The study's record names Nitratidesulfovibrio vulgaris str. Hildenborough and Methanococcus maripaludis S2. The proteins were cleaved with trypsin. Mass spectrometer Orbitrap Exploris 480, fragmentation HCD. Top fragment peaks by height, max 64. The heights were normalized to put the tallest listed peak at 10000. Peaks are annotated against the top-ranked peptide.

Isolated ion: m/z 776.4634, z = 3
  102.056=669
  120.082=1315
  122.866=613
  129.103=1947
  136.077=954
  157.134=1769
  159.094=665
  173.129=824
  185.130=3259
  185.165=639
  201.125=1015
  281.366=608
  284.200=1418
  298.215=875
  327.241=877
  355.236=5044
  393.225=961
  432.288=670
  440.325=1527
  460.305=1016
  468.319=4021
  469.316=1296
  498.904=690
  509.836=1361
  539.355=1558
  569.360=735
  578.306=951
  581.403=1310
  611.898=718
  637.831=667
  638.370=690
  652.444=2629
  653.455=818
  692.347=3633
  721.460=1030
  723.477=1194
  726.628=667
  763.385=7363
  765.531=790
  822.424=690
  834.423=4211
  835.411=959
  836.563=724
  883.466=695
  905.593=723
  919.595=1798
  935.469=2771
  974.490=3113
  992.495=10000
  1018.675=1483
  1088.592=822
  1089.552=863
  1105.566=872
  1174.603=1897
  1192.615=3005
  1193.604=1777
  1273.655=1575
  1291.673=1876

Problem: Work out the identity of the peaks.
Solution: y3 +FAR (393.225) | y5 +NA (578.306) | y6 +N (692.347) | y7 +A (763.385) | y8 +A (834.423) | y9 +T (935.469) | y10 +G (992.495) | y11 +L (1105.566) | y12 +S (1192.615) | y13 +V (1291.673) | b2 +IA (185.130) | b3 +L (298.215) | b4 +G (355.236) | b5 +I (468.319) | b6 +I (581.403) | b7 +A (652.444) | b8 +L (765.531) | b9 +A (836.563) | y10-H2O (974.490) | y12-H2O (1174.603) | y13-H2O (1273.655) | y13-NH3(2+) (637.831) | b10-H2O (919.595) | b11-H2O (1018.675) | a2 (157.134) | a4 (327.241) | a5 (440.325) | internal-TV-CO (173.129) | internal-TV (201.125) | internal-LGI (284.200) | F immonium (120.082)

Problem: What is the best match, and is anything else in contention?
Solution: IALGIIALATVVSLGTAANNAFAR
Probability correct: 0.90

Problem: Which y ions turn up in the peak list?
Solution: y3, y5, y6, y7, y8, y9, y10, y11, y12 and y13.

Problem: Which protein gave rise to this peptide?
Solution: Zinc resistance-associated protein homolog (DVU_3384, Q725P0, Nitratidesulfovibrio vulgaris), residues 6 to 29.